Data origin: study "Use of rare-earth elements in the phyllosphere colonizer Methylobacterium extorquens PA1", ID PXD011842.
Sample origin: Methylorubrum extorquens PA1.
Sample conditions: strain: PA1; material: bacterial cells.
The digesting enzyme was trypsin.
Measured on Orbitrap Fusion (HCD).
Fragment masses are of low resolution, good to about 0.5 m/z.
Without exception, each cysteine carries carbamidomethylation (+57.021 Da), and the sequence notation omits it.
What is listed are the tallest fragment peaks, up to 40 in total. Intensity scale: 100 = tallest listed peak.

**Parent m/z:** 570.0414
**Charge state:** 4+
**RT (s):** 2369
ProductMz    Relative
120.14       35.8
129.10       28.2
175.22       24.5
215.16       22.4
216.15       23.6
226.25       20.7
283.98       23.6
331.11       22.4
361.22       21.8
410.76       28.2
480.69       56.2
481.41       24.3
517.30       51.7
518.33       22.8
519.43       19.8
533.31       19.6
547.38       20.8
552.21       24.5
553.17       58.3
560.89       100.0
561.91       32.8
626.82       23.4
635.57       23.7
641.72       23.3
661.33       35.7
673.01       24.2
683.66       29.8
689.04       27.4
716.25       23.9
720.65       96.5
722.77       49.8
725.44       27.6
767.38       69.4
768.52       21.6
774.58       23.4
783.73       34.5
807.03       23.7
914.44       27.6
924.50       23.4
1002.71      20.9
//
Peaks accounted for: 175.22 is y1 +R, 361.22 is y3 +AD, 517.30 is y5 +GV, 914.44 is y8 +FSY, 720.65 is y12++, 480.69 is y12+++, 626.82 is y16+++, 215.16 is b2 +LT, 533.31 is b14+++, 767.38 is y7 or b7, 120.14 is imm. F, 518.33 is y5 M+1
Likeliest peptide: LTGKHETAPWNKFSYGVADR [firm, 99%]
Modified residues: none
Chemical formula: C103H153N29O30